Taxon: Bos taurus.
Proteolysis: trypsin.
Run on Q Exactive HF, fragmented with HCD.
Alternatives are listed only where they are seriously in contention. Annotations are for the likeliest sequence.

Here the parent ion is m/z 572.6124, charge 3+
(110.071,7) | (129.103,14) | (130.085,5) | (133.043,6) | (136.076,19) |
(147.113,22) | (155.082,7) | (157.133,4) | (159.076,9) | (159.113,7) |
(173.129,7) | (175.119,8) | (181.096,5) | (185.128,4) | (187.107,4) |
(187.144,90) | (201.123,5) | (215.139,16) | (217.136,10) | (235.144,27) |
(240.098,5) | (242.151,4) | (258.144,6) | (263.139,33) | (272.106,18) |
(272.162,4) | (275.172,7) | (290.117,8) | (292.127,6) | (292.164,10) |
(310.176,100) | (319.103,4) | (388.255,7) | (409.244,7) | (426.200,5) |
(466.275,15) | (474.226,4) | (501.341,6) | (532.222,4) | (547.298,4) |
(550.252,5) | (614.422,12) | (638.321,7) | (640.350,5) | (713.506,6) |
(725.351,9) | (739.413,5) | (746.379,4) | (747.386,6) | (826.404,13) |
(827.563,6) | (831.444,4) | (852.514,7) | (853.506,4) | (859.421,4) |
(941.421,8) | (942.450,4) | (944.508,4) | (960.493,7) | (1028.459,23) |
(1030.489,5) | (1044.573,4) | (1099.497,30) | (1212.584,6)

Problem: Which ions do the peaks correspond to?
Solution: [(129.103, "y1-H2O"), (130.085, "y1-NH3"), (136.076, "Y immonium"), (147.113, "y1"), (187.144, "a2"), (215.139, "b2"), (272.106, "internal GTM-H2O"), (272.162, "b3"), (290.117, "internal GTM"), (466.275, "y3"), (550.252, "y10²⁺"), (638.321, "y5"), (725.351, "y6"), (826.404, "y7"), (941.421, "y8"), (1028.459, "y9"), (1099.497, "y10"), (1212.584, "y11")]

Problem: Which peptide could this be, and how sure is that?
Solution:
- TLGTMIASDTSGDYRK | firm, 99%

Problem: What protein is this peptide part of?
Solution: Annexin A7 (ANXA7, P20072), residues 440 to 455.

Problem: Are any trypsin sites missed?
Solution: 1, C-terminal to R15.